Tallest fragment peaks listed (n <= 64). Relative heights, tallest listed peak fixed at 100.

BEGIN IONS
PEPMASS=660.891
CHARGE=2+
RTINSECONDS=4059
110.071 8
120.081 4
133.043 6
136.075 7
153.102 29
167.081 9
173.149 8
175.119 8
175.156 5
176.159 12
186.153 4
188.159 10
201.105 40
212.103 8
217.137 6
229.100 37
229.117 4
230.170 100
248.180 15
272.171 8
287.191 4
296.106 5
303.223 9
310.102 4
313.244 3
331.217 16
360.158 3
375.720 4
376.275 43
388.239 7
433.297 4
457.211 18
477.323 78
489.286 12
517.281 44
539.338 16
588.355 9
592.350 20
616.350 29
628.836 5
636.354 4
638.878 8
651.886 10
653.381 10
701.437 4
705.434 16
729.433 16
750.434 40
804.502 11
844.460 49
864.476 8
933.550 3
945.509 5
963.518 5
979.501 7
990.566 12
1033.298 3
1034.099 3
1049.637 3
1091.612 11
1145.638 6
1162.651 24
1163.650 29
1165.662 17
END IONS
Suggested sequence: (tmt)-TGEVIDTK(tmt)
Confidence: almost certain, 99%
Mods: a TMT 6/10/11-plex tag on the N-terminus and a TMT 6/10/11-plex tag on K8
Elemental formula: C52[13C]8H103N11[15N]2O19
Theoretical neutral mass: 1319.7702 Da
Explained intensity: 51%
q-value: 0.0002
Protein: Protein FAM3C (Fam3c, Q91VU0)
Organism: Mus musculus
What each peak is:
intact tag: 230.170
y2: 477.323
b6: 844.460
b3: 517.281
y1: 376.275
b4: 616.350
y3: 592.350
y4: 705.434
b5: 729.433
b1: 331.217
a3: 489.286
y7: 990.566
y5: 804.502
precursor-H2O++: 651.886
a1: 303.223
a4: 588.355
b2: 388.239
b7: 945.509
a5: 701.437
y6: 933.550

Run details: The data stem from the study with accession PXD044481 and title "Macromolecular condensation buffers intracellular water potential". The biological source of the sample is Mus musculus. Sample conditions: material: primary lung fibroblasts; tmt channels: control, hypoosmotic, hyperosmotic, low temperature, high temperature (duplicates) mixed in one run. The protease used was trypsin. Peptides were fragmented with HCD and the spectra were recorded on Q Exactive.